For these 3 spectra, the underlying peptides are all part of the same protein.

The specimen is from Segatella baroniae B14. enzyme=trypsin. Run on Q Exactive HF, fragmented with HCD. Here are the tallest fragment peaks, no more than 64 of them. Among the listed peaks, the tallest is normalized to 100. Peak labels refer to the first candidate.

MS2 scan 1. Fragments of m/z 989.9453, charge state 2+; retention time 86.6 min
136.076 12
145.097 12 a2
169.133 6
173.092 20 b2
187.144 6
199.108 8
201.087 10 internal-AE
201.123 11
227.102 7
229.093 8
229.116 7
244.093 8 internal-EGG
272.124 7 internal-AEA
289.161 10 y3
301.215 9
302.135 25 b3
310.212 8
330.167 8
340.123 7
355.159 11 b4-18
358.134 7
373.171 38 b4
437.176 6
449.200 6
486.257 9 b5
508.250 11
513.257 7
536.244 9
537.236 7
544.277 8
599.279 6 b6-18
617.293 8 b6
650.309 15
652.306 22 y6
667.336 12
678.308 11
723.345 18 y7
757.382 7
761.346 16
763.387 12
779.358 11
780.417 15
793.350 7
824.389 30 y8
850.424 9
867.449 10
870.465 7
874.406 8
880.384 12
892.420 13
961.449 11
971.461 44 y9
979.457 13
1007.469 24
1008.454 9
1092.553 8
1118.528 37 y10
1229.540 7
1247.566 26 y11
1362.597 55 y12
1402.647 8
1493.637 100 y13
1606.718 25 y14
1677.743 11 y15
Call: TAEAIMDEFFTASFEGGR, probability 0.99

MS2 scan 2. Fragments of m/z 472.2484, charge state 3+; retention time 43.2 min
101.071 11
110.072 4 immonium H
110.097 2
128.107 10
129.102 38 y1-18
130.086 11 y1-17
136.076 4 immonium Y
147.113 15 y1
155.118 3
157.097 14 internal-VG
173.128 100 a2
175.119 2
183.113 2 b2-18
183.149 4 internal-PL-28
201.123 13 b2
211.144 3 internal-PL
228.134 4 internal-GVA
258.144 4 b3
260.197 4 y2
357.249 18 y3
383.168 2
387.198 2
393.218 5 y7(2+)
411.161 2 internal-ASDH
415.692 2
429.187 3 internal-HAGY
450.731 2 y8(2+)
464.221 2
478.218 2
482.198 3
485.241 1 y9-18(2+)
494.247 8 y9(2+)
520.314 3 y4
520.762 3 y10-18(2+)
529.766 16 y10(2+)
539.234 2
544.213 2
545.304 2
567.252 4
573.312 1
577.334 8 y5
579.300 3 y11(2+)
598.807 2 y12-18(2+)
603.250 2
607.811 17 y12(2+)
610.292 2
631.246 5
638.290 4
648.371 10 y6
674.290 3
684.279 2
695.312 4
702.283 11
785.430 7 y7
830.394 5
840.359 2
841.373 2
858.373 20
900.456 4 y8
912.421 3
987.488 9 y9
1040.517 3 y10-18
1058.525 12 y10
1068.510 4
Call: TVGVASDHAGYPLK, probability 0.99

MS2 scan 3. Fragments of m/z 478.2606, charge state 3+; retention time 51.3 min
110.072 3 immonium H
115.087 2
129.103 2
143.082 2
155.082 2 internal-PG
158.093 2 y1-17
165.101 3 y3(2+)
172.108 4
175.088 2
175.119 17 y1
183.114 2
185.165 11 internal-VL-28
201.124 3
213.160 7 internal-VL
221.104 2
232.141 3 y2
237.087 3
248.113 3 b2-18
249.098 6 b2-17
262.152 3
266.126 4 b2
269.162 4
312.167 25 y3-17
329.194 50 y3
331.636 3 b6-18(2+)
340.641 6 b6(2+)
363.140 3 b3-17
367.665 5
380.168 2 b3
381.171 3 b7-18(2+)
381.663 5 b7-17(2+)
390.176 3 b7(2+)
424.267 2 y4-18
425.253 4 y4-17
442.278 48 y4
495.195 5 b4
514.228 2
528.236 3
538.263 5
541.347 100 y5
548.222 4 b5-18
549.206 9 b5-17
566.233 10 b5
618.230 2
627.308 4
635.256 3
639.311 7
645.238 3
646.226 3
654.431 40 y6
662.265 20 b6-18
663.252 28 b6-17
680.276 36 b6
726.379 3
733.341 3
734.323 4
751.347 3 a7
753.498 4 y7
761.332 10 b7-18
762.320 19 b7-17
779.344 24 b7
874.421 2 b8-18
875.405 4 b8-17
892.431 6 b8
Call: QHNDANVLVLPGR, probability 0.99

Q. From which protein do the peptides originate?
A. Ribose-5-phosphate isomerase B (rpiB, D8DYQ0).

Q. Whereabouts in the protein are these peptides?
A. TVGVASDHAGYPLK (5-18), QHNDANVLVLPGR (100-112), TAEAIMDEFFTASFEGGR (118-135).

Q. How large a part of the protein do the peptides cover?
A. 45 of 146 residues, which is 31%.